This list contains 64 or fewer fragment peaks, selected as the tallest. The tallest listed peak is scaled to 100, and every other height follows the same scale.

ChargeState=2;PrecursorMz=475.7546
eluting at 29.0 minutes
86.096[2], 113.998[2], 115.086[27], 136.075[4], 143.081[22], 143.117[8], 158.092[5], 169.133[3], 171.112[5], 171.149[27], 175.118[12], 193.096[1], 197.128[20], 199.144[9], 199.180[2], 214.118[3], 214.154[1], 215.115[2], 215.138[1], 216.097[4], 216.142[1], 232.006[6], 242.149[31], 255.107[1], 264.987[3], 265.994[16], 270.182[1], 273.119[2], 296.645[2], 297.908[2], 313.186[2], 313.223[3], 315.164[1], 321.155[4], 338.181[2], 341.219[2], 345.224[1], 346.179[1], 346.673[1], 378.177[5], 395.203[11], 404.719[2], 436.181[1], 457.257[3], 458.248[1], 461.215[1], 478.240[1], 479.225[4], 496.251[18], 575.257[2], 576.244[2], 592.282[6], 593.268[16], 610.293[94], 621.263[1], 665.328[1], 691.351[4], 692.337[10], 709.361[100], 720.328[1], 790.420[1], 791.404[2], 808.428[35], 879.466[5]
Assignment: AAVVNTGYR - firm
Modifications: none | Elemental formula: C41H67N13O13 | Monoisotopic mass: 949.4981 Da | Explained intensity: 87% | Bonds covered: 8 of 8 | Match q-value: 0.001 | Protein match: Large ribosomal subunit protein eL32 (rpl32e, Q6LXD6) | Residues: 54-62 | Observed mass: 949.495 Da | Residues the ladder does not order: none
Peak labels: 175.118 y(1) | 338.181 y(2) | 395.203 y(3) | 496.251 y(4) | 610.293 y(5) | 709.361 y(6) | 808.428 y(7) | 404.719 y(7)++ | 879.466 y(8) | 143.081 b(2) | 242.149 b(3) | 341.219 b(4) | 158.092 y(1)-NH3 | 321.155 y(2)-NH3 | 378.177 y(3)-NH3 | 478.240 y(4)-H2O | 479.225 y(4)-NH3 | 592.282 y(5)-H2O | 593.268 y(5)-NH3 | 296.645 y(5)-H2O++ | 691.351 y(6)-H2O | 692.337 y(6)-NH3 | 346.179 y(6)-H2O++ | 346.673 y(6)-NH3++ | 790.420 y(7)-H2O | 791.404 y(7)-NH3 | 115.086 a(2) | 214.154 a(3) | 313.223 a(4) | 143.117 int. AV-CO | 171.112 int. AV | 171.149 int. VV-CO | 199.144 int. VV | 214.118 int. VN | 216.097 int. NT | 255.107 int. NTG-H2O | 270.182 int. AVV | 273.119 int. NTG | 313.186 int. VVN | 315.164 int. VNT | 436.181 int. NTGY | 136.075 imm. Y

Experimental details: The origin of the sample is Methanococcus maripaludis. Recorded for this sample: material: Strep-Tactin affinity-purified protein complexes. The digest was prepared with trypsin. Spectra from Orbitrap Fusion Lumos.